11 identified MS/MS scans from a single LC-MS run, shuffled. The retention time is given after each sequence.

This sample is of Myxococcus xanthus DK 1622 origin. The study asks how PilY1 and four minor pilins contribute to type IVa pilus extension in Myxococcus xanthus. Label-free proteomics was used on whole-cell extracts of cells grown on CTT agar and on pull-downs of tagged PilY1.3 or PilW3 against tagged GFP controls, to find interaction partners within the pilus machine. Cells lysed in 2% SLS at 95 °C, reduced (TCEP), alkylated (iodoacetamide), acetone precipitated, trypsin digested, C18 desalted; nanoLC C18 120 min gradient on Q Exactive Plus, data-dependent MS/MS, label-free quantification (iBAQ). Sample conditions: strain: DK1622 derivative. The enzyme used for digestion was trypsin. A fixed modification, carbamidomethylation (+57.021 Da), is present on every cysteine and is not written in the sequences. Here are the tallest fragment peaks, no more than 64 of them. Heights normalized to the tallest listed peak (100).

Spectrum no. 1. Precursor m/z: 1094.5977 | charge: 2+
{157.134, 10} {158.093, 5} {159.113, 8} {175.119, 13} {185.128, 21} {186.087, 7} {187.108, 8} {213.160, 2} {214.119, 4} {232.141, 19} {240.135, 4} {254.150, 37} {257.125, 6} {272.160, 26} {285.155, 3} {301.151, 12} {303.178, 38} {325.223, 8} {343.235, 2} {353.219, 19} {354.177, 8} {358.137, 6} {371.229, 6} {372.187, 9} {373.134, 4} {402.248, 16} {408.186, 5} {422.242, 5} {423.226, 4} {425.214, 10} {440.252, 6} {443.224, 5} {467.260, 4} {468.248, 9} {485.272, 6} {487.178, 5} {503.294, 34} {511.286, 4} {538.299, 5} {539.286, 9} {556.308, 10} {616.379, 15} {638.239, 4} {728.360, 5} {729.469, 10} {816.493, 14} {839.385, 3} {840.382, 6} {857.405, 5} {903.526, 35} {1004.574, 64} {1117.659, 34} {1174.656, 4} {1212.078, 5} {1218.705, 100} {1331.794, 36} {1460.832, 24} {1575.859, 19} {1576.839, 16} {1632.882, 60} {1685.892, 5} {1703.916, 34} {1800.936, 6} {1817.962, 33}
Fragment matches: y1 (175.119) | y2 (232.141) | y3 (303.178) | y4 (402.248) | y5 (503.294) | y6 (616.379) | y7 (729.469) | y8 (816.493) | y9 (903.526) | y10 (1004.574) | y11 (1117.659) | y12 (1218.705) | y13 (1331.794) | y14 (1460.832) | y15 (1575.859) | y16 (1632.882) | y17 (1703.916) | y18 (1817.962) | b2 (185.128) | b3 (272.160) | b4 (371.229) | b5 (485.272) | b6 (556.308) | b8 (728.360) | b9 (857.405) | b17 (1685.892) | y1-NH3 (158.093) | y18-NH3 (1800.936) | b3-H2O (254.150) | b4-H2O (353.219) | b5-H2O (467.260) | b5-NH3 (468.248) | b6-H2O (538.299) | b6-NH3 (539.286) | b9-H2O (839.385) | b9-NH3 (840.382) | a2 (157.134) | a4 (343.235) | int. SV-CO (159.113) | int. NA (186.087) | int. SV (187.108) | int. VN (214.119) | int. VNA (285.155) | int. SVN (301.151) | int. NAGD (358.137) | int. SVNA (372.187) | int. AGDE (373.134)
Candidate peptides:
  ALSVNAGDEITLTSSLLTVAGR [firm]
RT: 101.6 min

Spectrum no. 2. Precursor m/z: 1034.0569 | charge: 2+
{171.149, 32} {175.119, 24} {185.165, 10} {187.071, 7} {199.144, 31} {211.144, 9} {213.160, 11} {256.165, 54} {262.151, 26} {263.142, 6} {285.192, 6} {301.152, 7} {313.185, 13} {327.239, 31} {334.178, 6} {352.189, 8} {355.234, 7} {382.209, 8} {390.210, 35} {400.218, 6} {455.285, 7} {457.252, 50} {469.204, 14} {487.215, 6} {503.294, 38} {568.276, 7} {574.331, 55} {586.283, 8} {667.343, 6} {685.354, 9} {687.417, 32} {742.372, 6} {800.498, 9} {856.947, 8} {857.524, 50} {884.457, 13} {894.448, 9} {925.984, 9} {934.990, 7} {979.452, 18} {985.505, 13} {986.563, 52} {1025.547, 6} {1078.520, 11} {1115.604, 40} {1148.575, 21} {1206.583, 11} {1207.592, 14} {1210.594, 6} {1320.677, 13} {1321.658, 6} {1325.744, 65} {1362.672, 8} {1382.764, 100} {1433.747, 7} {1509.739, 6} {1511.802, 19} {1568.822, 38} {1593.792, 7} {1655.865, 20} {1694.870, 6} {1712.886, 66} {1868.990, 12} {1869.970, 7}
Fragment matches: y1 (175.119) | y2 (262.151) | y3 (390.210) | y4 (503.294) | y5 (574.331) | y6 (687.417) | y7 (800.498) | y8 (857.524) | y9 (986.563) | y10 (1115.604) | y12 (1325.744) | y13 (1382.764) | y14 (1511.802) | y15 (1568.822) | y16 (1655.865) | y17 (1712.886) | y17^2+ (856.947) | y19^2+ (934.990) | b2 (199.144) | b3 (256.165) | b4 (355.234) | b8 (685.354) | b9 (742.372) | b13 (1210.594) | y17-H2O (1694.870) | y19-H2O^2+ (925.984) | b8-H2O (667.343) | a2 (171.149) | a4 (327.239) | precursor-NH3^2+ (1025.547) | int. GE (187.071) | int. PL (211.144) | int. GVGS (301.152) | int. ALQ (313.185) | int. ALQS (400.218)
Candidate peptides:
  VVGVGSGEGPLEEGLLALQSR [firm]
Likely co-fragmented peptide: VILEVGKPLVEDAQVFDVYTGEQIPQGR, 3+, precursor 1033.89. Ions: b2 (213.160) | b4 (455.285) | y4 (457.252) | y8 (884.457) | y9 (985.505) | y10 (1148.575) | y12 (1362.672) | y13 (1509.739)
RT: 94.5 min

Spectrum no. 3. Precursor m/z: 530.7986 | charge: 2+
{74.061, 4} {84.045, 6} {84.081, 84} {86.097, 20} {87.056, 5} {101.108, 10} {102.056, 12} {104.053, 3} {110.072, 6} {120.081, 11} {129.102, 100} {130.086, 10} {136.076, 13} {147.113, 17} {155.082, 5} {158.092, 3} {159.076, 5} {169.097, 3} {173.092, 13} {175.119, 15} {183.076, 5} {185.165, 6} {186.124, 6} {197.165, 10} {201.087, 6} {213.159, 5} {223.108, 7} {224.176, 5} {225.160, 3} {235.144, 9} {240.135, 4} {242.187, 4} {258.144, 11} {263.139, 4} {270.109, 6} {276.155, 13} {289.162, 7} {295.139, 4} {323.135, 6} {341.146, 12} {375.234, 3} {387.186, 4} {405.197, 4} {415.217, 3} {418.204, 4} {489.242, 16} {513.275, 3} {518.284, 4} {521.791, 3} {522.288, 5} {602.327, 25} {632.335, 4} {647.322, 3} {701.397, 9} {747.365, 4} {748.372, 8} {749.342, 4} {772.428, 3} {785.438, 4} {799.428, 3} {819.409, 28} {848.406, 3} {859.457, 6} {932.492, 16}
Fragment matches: y1 (147.113) | y2 (276.155) | y3 (405.197) | y4 (518.284) | y5 (647.322) | y6 (748.372) | y7 (819.409) | y8 (932.492) | b2 (242.187) | b7 (785.438) | y1-H2O (129.102) | y1-NH3 (130.086) | y2-H2O (258.144) | y3-H2O (387.186) | b2-H2O (224.176) | b2-NH3 (225.160) | a1 (101.108) | precursor-H2O^2+ (521.791) | precursor-NH3^2+ (522.288) | int. LATE (415.217) | immonium T (74.061) | immonium E-H2O (84.045) | immonium K-NH3 (84.081) | immonium L/I (86.097) | immonium E (102.056)
Candidate peptides:
  KLATELEEK [firm]
RT: 17.0 min

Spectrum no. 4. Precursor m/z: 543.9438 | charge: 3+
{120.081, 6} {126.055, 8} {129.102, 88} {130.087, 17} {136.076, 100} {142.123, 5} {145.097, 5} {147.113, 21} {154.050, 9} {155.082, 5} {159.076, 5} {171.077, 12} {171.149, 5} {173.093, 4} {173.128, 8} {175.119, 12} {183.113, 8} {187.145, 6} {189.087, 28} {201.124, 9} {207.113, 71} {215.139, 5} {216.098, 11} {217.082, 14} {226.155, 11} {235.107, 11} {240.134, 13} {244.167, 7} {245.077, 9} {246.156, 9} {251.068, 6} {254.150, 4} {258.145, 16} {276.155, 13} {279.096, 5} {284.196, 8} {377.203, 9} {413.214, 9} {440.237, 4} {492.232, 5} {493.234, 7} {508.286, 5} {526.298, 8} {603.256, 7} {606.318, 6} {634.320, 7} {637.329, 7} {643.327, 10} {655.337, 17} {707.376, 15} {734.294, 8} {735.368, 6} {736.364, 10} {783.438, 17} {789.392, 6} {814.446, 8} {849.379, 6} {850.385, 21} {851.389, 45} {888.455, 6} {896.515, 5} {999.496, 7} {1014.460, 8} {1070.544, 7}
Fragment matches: y1 (147.113) | y2 (276.155) | y3 (413.214) | y3^2+ (207.113) | y4 (526.298) | y5 (655.337) | y6 (783.438) | y7 (896.515) | y10^2+ (643.327) | y11^2+ (707.376) | b2 (217.082) | b3^2+ (173.093) | b5 (603.256) | b6 (734.294) | y1-H2O (129.102) | y1-NH3 (130.087) | y2-H2O (258.145) | y4-H2O (508.286) | y5-H2O (637.329) | y10-H2O^2+ (634.320) | a2 (189.087)
Candidate peptides:
  SEKEEMIKELHEK [firm]
RT: 20.7 min

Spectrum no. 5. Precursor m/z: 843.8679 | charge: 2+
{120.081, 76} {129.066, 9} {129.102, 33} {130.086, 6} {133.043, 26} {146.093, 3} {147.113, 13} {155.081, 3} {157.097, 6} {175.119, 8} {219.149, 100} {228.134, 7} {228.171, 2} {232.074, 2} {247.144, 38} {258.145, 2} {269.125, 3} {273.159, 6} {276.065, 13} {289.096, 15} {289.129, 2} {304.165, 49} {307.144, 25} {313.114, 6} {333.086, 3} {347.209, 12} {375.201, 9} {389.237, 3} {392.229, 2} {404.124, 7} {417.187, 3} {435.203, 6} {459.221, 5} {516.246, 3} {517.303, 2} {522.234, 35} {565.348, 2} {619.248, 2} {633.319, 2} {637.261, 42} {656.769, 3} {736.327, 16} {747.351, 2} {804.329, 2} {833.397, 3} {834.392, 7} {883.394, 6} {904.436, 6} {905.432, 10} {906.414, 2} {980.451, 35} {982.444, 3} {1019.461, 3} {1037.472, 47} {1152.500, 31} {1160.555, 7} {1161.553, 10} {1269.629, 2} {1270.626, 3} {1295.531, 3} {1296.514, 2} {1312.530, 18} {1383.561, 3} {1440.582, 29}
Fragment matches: y1 (147.113) | y2 (307.144) | y3 (435.203) | y4 (522.234) | y5 (637.261) | y6 (736.327) | y7 (883.394) | y8 (980.451) | y9 (1037.472) | y10 (1152.500) | y11 (1312.530) | y11^2+ (656.769) | y12 (1383.561) | y13 (1440.582) | b2 (247.144) | b3 (304.165) | b4 (375.201) | b8 (804.329) | y1-H2O (129.102) | y1-NH3 (130.086) | y5-H2O (619.248) | y9-H2O (1019.461) | a2 (219.149) | a4 (347.209) | int. GA (129.066) | int. GP (155.081) | int. VG (157.097) | int. VGA (228.134) | int. AC (232.074) | int. CD (276.065) | int. QC (289.096) | int. CDG (333.086) | int. GACD (404.124) | int. PFVD (459.221) | immonium F (120.081) | immonium C(cam) (133.043)
Candidate peptides:
  FVGACDGPFVDSQCK [firm]
Likely co-fragmented peptide: VKPGNPLDTDTMVGAQASNDQLEK, 3+, precursor 843.41. Ions: b2 (228.171) | y3 (389.237) | y7 (833.397) | y8 (904.436) | y11 (1160.555)
RT: 46.4 min

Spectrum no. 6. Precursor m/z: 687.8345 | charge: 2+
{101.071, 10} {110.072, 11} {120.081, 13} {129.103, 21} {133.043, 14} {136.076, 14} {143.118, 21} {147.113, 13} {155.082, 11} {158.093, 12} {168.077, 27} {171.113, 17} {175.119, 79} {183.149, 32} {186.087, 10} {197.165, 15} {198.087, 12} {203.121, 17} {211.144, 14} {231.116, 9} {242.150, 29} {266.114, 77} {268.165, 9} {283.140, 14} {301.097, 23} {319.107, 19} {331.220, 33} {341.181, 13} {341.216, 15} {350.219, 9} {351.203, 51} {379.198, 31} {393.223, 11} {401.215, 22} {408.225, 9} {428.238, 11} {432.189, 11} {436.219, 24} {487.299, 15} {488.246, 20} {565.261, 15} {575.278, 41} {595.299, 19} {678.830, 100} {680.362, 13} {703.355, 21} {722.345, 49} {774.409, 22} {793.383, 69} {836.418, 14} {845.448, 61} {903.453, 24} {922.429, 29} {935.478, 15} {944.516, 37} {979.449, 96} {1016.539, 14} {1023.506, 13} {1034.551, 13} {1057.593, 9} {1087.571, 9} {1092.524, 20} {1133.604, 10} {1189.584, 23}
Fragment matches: y1 (175.119) | y3 (401.215) | y4 (488.246) | y5 (575.278) | y6 (722.345) | y7 (793.383) | y8 (922.429) | y9 (979.449) | y10 (1092.524) | y11 (1189.584) | y11^2+ (595.299) | b2 (186.087) | b3 (283.140) | b2-H2O (168.077) | b3-NH3 (266.114) | b4-NH3 (379.198) | b5-NH3 (436.219) | b6-NH3 (565.261) | a1 (101.071) | a2 (158.093) | precursor-H2O^2+ (678.830) | int. LG-CO (143.118) | int. GP (155.082) | int. LG (171.113) | int. PL-CO (183.149) | int. PL (211.144) | int. GPL (268.165) | immonium F (120.081)
Candidate peptides:
  QGPLGEAFSSPER [firm]
RT: 45.3 min

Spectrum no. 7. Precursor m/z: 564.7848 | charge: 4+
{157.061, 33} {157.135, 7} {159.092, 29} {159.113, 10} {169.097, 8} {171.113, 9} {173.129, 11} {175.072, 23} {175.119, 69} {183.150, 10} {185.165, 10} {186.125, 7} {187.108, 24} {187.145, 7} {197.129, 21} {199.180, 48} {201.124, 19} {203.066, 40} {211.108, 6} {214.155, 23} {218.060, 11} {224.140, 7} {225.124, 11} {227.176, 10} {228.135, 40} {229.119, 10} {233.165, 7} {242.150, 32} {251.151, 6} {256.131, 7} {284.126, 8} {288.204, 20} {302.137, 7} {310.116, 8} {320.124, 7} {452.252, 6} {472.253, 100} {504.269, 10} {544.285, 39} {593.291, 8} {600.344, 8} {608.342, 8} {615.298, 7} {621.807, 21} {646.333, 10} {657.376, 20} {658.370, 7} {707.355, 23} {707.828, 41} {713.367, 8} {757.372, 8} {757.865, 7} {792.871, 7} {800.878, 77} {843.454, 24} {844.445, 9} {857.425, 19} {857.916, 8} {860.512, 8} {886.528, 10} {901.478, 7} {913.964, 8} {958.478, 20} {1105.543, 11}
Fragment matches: y1 (175.119) | y4 (472.253) | y5 (600.344) | y6 (657.376) | y7 (843.454) | y8 (958.478) | y9 (1105.543) | y10^2+ (621.807) | y12^2+ (707.828) | y13^2+ (757.372) | y14^2+ (800.878) | y15^2+ (857.425) | y16^2+ (913.964) | b2 (203.066) | b3 (302.137) | b3-H2O (284.126) | a2 (175.072) | int. SV-CO (159.113) | int. PA (169.097) | int. IS-CO (173.129) | int. GK (186.125) | int. SV (187.108) | int. LI-CO (199.180) | int. IS (201.124) | int. QL-CO (214.155) | int. LI (227.176) | int. VQ (228.135) | int. QL (242.150) | int. GDH (310.116) | immonium W (159.092)
Candidate peptides:
  SDVQLISVGDHFDWGKPAER [firm]
RT: 67.6 min

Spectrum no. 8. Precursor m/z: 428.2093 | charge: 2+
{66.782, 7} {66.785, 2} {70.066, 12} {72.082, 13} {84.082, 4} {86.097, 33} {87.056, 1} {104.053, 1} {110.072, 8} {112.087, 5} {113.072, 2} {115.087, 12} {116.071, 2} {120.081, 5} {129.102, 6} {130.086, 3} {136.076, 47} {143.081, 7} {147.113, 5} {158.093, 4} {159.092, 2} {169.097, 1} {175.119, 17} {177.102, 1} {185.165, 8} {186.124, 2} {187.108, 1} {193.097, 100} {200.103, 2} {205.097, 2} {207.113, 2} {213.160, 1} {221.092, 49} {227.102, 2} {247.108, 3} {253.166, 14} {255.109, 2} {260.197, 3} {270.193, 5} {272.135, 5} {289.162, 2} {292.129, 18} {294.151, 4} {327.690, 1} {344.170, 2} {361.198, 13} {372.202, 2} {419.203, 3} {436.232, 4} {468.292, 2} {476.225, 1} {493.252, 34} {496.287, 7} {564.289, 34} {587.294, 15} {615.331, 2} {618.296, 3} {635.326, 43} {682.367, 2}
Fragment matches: y1 (175.119) | y2 (289.162) | y3 (436.232) | y4 (493.252) | y5 (564.289) | y6 (635.326) | b2 (221.092) | b3 (292.129) | y1-NH3 (158.093) | y2-NH3 (272.135) | y4-NH3 (476.225) | y6-NH3 (618.296) | a2 (193.097) | precursor-H2O^2+ (419.203) | int. AA-CO (115.087) | int. AA (143.081) | int. GF-CO (177.102) | int. AAG (200.103) | int. GF (205.097) | immonium N (87.056) | immonium R-NH3 (112.087) | immonium F (120.081) | immonium Y (136.076)
Candidate peptides:
  GYAAGFNR [firm]
RT: 20.4 min

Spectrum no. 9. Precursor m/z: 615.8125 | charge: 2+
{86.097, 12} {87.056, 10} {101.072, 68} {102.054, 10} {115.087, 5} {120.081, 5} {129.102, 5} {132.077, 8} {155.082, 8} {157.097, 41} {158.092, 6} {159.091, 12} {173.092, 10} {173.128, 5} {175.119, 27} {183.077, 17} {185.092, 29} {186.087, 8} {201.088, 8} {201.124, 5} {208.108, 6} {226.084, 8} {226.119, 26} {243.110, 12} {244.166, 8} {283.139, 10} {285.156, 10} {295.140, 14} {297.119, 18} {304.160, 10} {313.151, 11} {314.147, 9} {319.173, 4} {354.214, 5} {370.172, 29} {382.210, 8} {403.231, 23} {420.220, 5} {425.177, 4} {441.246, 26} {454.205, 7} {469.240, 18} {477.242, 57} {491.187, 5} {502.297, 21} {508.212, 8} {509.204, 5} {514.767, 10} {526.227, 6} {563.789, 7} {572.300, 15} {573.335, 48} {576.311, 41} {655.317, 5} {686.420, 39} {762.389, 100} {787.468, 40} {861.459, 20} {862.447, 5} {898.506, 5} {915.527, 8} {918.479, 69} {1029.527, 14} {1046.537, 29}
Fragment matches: y1 (175.119) | y3 (319.173) | y4 (420.220) | y5 (477.242) | y6 (576.311) | y7 (762.389) | y8 (861.459) | y9 (918.479) | y10 (1046.537) | y11^2+ (572.300) | b2 (185.092) | b3 (313.151) | b4 (370.172) | b5 (469.240) | b6 (655.317) | y1-NH3 (158.092) | y10-H2O^2+ (514.767) | y11-NH3^2+ (563.789) | b3-H2O (295.140) | a2 (157.097) | a3 (285.156) | a5 (441.246) | int. QG (186.087) | int. PQ (226.119) | int. PQG (283.139) | int. PQGV (382.210) | immonium Q (101.072) | immonium W (159.091)
Candidate peptides:
  SPQGVWVGTSGR [firm]
RT: 33.7 min

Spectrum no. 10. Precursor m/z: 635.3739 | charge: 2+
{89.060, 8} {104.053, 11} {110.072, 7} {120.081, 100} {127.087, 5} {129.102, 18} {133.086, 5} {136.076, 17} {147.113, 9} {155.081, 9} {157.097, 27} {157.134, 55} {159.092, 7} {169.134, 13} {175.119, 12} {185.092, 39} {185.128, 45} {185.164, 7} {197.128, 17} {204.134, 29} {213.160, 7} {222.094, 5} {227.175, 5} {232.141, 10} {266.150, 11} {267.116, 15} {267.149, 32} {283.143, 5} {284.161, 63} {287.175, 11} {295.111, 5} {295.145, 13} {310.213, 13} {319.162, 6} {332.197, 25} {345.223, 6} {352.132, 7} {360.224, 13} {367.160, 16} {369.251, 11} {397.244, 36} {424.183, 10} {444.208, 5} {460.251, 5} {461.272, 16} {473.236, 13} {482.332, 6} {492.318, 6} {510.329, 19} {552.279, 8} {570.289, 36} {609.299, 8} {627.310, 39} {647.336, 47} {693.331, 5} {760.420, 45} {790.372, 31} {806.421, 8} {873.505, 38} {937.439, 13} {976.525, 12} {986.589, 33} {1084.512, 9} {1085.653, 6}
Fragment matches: y1 (147.113) | y2 (204.134) | y4 (360.224) | y5 (461.272) | y7 (647.336) | y8 (760.420) | y9 (873.505) | y10 (986.589) | y11 (1085.653) | b2 (185.092) | b3 (284.161) | b4 (397.244) | b5 (510.329) | y1-H2O (129.102) | b3-H2O (266.150) | b5-H2O (492.318) | a2 (157.097) | a4 (369.251) | a5 (482.332) | int. PVL (310.213)
Candidate peptides:
  SPVLLLGETGVGK [firm]
Likely co-fragmented peptide: MYGLLENQFR, 2+, precursor 635.82. Ions: y1 (175.119) | b2 (295.111) | b3 (352.132) | y5 (693.331) | y6 (806.421) | y8 (976.525)
RT: 64.7 min

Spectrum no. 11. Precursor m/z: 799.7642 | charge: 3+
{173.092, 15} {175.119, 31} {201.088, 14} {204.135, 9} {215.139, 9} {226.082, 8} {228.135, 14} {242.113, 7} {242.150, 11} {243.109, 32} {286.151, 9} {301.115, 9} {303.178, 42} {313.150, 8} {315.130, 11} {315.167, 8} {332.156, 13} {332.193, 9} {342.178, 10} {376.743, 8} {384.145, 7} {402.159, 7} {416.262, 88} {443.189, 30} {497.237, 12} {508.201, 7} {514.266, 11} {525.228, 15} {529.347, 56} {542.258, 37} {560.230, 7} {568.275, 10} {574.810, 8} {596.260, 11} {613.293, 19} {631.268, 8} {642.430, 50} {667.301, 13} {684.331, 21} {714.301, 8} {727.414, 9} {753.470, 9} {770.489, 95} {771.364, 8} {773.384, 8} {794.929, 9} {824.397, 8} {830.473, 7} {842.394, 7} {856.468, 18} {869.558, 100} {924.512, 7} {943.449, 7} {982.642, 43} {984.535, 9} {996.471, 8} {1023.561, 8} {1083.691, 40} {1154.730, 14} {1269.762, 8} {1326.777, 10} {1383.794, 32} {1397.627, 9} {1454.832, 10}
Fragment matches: y1 (175.119) | y2 (303.178) | y3 (416.262) | y4 (529.347) | y5 (642.430) | y6 (770.489) | y7 (869.558) | y8 (982.642) | y9 (1083.691) | y10 (1154.730) | y11 (1269.762) | y12 (1326.777) | y13 (1383.794) | y14 (1454.832) | b2 (201.088) | b3 (315.130) | b4 (443.189) | b5 (542.258) | b6 (613.293) | b7 (684.331) | b8 (771.364) | b9 (842.394) | b10 (943.449) | y2-NH3 (286.151) | b5-NH3 (525.228) | b7-NH3 (667.301) | b9-H2O (824.397) | b11-H2O (996.471) | b16-H2O (1397.627) | a2 (173.092) | a5 (514.266) | int. TL (215.139) | int. QV (228.135) | int. QL (242.150) | int. NQ (243.109) | int. AGGD (301.115) | int. NQV (342.178)
Candidate peptides:
  AENQVAASATAGGDATLVQLLIQR [firm]
RT: 99.0 min